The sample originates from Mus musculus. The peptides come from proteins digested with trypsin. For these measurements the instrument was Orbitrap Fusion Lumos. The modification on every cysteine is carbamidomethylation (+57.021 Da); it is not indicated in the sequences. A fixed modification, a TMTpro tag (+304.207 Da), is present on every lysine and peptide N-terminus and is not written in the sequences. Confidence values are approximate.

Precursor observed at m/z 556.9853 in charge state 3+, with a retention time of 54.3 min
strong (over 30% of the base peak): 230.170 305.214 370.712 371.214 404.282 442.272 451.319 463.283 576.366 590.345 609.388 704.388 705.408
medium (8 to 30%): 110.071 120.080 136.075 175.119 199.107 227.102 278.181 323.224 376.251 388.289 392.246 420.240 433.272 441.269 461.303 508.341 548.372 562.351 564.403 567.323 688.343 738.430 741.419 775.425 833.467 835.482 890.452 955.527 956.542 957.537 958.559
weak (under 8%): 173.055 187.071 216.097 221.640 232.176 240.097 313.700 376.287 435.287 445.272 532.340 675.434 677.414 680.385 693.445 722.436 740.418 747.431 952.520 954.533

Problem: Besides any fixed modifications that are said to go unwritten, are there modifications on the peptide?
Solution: No modification to report.

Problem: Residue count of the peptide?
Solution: Residue count: 10.

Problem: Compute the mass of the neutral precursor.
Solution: 1667.934 Da, the result of (m/z minus 1.00728) times 3.

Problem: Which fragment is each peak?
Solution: y1 (451.319); y2 (564.403); b1 (404.282); b2 (461.303); b3 (590.345); b4 (704.388); b5 (775.425); b6 (890.452); y3-NH3 (675.434); a1 (376.287); a3 (562.351); a5 (747.431); cleaved tag (305.214)

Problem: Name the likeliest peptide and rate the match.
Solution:
#1 VGENADSQIK, probability 0.99

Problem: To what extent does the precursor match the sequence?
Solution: A theoretical m/z of 556.9853 puts the error at +0.1 ppm.

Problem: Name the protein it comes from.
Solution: Histone H1.0 (H1-0, P10922), residues 60 to 69 (not unique: other genes encoding it, 1).